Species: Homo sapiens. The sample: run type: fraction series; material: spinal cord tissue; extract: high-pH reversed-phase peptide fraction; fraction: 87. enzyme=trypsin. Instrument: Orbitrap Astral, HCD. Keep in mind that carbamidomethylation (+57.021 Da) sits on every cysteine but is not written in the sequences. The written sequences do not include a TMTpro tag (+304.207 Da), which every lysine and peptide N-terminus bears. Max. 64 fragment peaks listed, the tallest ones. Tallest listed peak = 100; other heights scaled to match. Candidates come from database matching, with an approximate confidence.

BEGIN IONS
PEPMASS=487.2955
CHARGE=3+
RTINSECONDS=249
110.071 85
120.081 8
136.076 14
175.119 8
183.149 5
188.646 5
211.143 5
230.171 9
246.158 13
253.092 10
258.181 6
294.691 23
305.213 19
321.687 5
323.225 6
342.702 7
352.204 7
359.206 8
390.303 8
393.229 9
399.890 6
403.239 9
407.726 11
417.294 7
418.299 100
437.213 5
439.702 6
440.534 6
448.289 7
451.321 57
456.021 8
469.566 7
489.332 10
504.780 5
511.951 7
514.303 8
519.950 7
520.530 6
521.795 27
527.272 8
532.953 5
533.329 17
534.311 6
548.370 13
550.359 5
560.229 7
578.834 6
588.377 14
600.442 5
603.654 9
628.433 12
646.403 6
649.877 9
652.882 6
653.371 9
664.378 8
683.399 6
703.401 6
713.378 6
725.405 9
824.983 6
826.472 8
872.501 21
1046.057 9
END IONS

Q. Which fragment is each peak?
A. immonium H = 110.071; internal PI-CO = 183.149; internal PI = 211.143; internal DH = 253.092; y2++ = 294.691; cleaved tag = 305.213; y3++ = 352.204; a1 = 390.303; y4-H2O++ = 407.726; b1 = 418.299; y1 = 451.321; y6++ = 521.795; y2 = 588.377; a3 = 600.442; b3 = 628.433; y3 = 703.401; b5 = 872.501

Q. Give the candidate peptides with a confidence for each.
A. LPIEDHK
Confidence: firm

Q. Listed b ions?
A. b1, b3 and b5.